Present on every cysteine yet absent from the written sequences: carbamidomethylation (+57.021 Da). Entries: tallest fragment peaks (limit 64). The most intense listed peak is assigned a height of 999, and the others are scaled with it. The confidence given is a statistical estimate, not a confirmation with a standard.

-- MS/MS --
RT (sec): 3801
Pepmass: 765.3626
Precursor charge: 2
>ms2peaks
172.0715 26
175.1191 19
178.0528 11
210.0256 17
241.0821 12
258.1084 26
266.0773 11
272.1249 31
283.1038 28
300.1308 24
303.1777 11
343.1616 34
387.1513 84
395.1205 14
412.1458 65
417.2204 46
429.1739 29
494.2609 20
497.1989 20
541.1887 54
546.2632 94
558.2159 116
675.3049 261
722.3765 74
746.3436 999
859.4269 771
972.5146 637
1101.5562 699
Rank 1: (+43.01)-QQEELLAEENQR
ID confidence: 0.80
Competing matches: -
Measured neutral mass: 1528.711 Da
Fragment annotation: y1 = 175.1191; y2 = 303.1777; y3 = 417.2204; y4 = 546.2632; y5 = 675.3049; y6 = 746.3436; y7 = 859.4269; y8 = 972.5146; y9 = 1101.5562; b1 = 172.0715; b2 = 300.1308; b3 = 429.1739; b4 = 558.2159; b2-17 = 283.1038; b3-17 = 412.1458; b4-17 = 541.1887; int. QE = 258.1084; int. QEE = 387.1513

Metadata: The analysed material came from Homo sapiens. Sample details: clinical group: ovarian cancer metastasis; extract: ECM enrichment, urea solubilization, trypsin digest. The protease here was trypsin. Spectra from Q Exactive.